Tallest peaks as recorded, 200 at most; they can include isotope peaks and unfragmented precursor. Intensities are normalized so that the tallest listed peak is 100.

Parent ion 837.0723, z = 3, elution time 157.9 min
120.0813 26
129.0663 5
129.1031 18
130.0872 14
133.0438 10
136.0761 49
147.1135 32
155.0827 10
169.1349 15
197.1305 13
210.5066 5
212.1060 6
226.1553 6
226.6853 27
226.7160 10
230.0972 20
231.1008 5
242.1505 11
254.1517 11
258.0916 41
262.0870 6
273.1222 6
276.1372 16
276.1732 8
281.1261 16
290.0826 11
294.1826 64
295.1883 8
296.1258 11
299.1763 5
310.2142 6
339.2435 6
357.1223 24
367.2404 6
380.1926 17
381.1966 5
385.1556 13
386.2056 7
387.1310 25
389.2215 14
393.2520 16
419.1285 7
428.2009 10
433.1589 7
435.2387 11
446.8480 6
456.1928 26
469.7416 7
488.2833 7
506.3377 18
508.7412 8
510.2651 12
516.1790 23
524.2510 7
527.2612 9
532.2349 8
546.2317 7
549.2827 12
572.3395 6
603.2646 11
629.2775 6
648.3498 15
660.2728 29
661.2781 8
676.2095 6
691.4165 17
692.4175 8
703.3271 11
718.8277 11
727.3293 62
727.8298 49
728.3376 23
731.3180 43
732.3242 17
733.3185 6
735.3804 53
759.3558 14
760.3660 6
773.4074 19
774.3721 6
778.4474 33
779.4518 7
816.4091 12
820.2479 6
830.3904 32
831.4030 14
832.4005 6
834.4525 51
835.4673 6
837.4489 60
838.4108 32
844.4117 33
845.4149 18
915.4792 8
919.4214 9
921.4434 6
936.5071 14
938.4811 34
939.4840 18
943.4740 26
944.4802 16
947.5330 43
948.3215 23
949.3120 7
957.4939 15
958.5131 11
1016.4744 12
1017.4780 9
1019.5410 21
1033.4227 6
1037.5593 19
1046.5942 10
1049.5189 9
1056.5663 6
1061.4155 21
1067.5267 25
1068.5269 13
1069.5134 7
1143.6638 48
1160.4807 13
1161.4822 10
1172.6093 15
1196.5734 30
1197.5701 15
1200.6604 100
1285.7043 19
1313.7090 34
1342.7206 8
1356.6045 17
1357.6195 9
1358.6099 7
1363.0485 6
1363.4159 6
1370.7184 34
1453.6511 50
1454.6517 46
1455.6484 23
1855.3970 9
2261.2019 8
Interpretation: VAD[Dehydrated]GMVFGALLPC[Carbamidomethyl]EEC[Carbamidomethyl]SGQLVFK (fair)
Precursor neutral mass: 2508.195 Da
Interpreted peaks: 147.1135 -> y1; 294.1826 -> y2; 393.2520 -> y3; 197.1305 -> y3(2+); 506.3377 -> y4; 691.4165 -> y6; 778.4474 -> y7; 938.4811 -> y8; 469.7416 -> y8(2+); 1067.5267 -> y9; 1196.5734 -> y10; 1356.6045 -> y11; 1453.6511 -> y12; 727.3293 -> y12(2+); 456.1928 -> b5; 759.3558 -> b8; 830.3904 -> b9; 943.4740 -> b10; 1056.5663 -> b11; 129.1031 -> y1-H2O; 130.0872 -> y1-NH3; 276.1732 -> y2-H2O; 1049.5189 -> y9-H2O; 428.2009 -> a5; 915.4792 -> a10; 242.1505 -> int GAL; 273.1222 -> int SGQ; 276.1372 -> int FGA; 357.1223 -> int AD[Dehydrated]GM; 385.1556 -> int D[Dehydrated]GMV; 386.2056 -> int SGQL; 389.2215 -> int FGAL; 419.1285 -> int C[Carbamidomethyl]EE; 516.1790 -> int PC[Carbamidomethyl]EE; 676.2095 -> int PC[Carbamidomethyl]EEC[Carbamidomethyl]; 120.0813 -> imm F; 133.0438 -> imm C(cam); 295.1883 -> y2 isotope; 692.4175 -> y6 isotope; 727.8298 -> y12(2+) isotope; 728.3376 -> y12(2+) 2nd isotope; 760.3660 -> b8 isotope; 779.4518 -> y7 isotope; 939.4840 -> y8 isotope; 944.4802 -> b10 isotope; 1068.5269 -> y9 isotope; 1197.5701 -> y10 isotope; 1357.6195 -> y11 isotope; 1454.6517 -> y12 isotope; 1455.6484 -> y12 2nd isotope

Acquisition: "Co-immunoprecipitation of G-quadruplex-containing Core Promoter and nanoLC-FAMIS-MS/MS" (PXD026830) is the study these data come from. The sample material stems from Homo sapiens. The study asks how G-quadruplex structures in core promoter DNA influence transcription by identifying nuclear proteins that bind a biotin-labeled G4-forming core promoter DNA. Pull-downs with HEK293T nuclear extract were done with or without the G4-stabilizing ligand TMPyP4 (20 µM). Sample details: strain: HEK293T; material: nuclear extract; extract: pull-down with biotinylated G4-containing core promoter DNA; treatment: vehicle (DMSO). The digest was prepared with trypsin. Fragmentation was carried out by HCD, with Orbitrap Exploris 480 as the instrument.